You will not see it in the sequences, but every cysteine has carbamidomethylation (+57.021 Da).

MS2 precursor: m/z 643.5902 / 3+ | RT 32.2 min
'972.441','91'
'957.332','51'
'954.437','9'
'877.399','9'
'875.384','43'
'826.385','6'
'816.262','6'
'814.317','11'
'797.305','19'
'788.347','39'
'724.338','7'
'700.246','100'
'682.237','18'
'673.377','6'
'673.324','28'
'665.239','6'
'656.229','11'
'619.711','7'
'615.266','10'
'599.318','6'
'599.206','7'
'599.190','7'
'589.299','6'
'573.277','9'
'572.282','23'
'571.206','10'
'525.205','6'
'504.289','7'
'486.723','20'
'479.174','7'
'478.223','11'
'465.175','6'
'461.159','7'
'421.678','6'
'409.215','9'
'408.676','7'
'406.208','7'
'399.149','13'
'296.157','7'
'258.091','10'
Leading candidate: CDHWTPCPSDTYAYR [confident, 99%]
Mods: only the fixed ones; Backbone bonds with an ion: 9 of 14; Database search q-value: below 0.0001; Species: Homo sapiens; Precursor neutral mass: 1927.749 Da
Labelled peaks: 700.246 b5, 972.441 y8, 957.332 b7, 875.384 y7, 788.347 y6, 673.324 y5, 572.282 y4, 486.723 y8 2+, 797.305 b6, 682.237 b5-H2O, 399.149 b6 2+, 258.091 int(PC), 615.266 y10 2+, 571.206 b9 2+, 409.215 y3, 954.437 y8-H2O, 619.711 b10-H2O 2+, 599.206 b4, 479.174 b7 2+

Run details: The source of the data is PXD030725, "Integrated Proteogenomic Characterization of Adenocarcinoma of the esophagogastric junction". Sample from Homo sapiens. Recorded for this sample: material: esophagogastric junction tissue. enzyme=trypsin. Run on autoflex.